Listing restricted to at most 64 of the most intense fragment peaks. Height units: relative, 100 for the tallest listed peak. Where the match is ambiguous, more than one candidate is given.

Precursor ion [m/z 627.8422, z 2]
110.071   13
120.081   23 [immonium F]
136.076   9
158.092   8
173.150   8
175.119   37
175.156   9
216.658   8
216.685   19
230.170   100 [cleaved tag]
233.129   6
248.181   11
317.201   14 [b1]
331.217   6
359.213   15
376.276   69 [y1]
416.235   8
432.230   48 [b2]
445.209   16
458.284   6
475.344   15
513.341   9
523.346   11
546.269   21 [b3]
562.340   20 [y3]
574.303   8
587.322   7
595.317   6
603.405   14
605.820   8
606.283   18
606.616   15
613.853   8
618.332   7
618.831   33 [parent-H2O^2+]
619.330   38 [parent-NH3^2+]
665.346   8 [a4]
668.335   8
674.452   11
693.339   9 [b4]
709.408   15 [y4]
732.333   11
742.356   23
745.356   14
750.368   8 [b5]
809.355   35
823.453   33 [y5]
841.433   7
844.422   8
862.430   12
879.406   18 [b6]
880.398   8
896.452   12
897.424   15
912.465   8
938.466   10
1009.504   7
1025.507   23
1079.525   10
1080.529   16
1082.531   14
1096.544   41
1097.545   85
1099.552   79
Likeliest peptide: (tmt)-SDNFGEK(tmt) (high, 99%)
Chemical formula: C49[13C]8H89N11[15N]2O18

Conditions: Organism: Rattus norvegicus. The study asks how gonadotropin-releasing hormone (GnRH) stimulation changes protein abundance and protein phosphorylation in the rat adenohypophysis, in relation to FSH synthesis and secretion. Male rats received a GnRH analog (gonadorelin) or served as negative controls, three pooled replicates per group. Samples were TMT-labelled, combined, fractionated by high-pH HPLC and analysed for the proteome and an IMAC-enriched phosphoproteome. Sample details: material: adenohypophysis; multiplexed conditions: negative control and GnRH (gonadorelin) treated. The digestion used trypsin. The instrument in this experiment was Q Exactive HF; ions were fragmented by HCD.